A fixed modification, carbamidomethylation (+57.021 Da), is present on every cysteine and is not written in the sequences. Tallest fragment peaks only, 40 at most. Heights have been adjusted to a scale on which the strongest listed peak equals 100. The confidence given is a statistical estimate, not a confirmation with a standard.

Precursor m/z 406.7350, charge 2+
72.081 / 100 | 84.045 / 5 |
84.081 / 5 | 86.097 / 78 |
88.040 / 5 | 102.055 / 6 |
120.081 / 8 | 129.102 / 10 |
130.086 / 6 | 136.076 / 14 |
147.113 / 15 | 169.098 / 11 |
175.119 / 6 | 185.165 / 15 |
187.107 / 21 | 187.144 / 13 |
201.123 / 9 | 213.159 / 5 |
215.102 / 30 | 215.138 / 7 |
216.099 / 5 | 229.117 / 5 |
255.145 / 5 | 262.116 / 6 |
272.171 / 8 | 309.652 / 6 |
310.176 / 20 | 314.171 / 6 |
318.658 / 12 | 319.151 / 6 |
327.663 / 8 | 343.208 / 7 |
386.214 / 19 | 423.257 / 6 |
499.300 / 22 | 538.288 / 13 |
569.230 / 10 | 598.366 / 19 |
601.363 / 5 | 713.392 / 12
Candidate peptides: {"AIELNPR": "90%"}
Modifications: none
Chemical formula: C35H61N11O11
Calculated mass: 811.4552 Da
Mass error: +0.3 ppm
Share of listed intensity explained: 27%
Cleavages seen: 4 of 6
Protein: dolichyl-phosphate-mannose--protein mannosyltransferase (PSYICH_LOCUS100, A0A9P0G6G4)
Protein positions: 468-474
Peak labels: {"86.097": "imm L/I", "499.300": "y(4)", "386.214": "y(3)", "272.171": "y(2)", "102.055": "imm E", "175.119": "y(1)", "314.171": "b(3)", "84.045": "imm E-H2O", "255.145": "y(2)-NH3"}

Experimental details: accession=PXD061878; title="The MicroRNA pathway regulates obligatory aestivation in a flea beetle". The specimen is from Psylliodes chrysocephalus. Enzyme: trypsin. How were the spectra acquired? On Q Exactive, using HCD.